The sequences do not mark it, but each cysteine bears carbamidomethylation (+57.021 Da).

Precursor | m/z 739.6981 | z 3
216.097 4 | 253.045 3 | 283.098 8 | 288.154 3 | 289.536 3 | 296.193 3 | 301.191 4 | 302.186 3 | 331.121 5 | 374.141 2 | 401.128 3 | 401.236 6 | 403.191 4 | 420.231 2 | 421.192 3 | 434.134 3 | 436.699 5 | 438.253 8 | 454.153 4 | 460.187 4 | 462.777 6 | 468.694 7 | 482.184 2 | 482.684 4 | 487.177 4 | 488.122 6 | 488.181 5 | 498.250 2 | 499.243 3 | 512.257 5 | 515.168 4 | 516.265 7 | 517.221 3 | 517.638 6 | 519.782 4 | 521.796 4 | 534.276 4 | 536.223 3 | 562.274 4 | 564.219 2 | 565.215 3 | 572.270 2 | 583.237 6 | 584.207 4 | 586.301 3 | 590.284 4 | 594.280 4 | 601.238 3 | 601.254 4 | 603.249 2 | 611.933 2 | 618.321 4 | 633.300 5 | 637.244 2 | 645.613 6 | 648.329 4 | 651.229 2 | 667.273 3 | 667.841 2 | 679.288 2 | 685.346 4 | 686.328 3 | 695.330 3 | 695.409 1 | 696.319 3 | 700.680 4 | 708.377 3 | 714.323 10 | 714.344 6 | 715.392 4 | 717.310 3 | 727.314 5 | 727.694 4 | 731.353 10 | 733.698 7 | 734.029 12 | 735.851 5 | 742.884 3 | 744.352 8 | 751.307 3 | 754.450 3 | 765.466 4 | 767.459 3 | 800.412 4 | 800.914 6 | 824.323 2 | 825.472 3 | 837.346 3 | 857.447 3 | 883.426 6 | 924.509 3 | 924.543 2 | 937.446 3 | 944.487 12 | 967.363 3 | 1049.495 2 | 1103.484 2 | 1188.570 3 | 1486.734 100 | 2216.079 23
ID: TNDSSLLPGYMDSATLLHPGK
P(correct): 90%
Formula: C96H153N25O33S; Calculated monoisotopic mass: 2216.0783 Da; Precursor mass error: -2.6 ppm; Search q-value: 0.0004; Organism: Saccharomyces cerevisiae; Neutral mass: 2216.072 Da; Order not shown by the fragments: T1-N2, S4-L6, P8-M11, D12-A14, T15-L17, P19-K21
What each peak is: 301.191 (y3); 438.253 (y4); 765.466 (y7); 519.782 (y10^2); 1486.734 (y14); 800.412 (y15^2); 216.097 (b2); 331.121 (b3); 731.353 (b7); 420.231 (y4-H2O); 686.328 (y13-H2O^2); 401.128 (b4-NH3); 487.177 (b5-H2O); 601.254 (b6-NH3); 714.323 (b7-NH3); 733.698 (parent-H2O^3); 734.029 (parent-NH3^3); 288.154 (int. SSL); 401.236 (int. SSLL); 800.914 (y15^2 iso1)

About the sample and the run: The biological source of the sample is Saccharomyces cerevisiae. Conditions of this sample: strain: BY4741; material: isolated vacuoles; genotype: wild type; time: stationary phase. Proteins were subjected to digestion with trypsin. What were the spectra measured on? timsTOF Pro.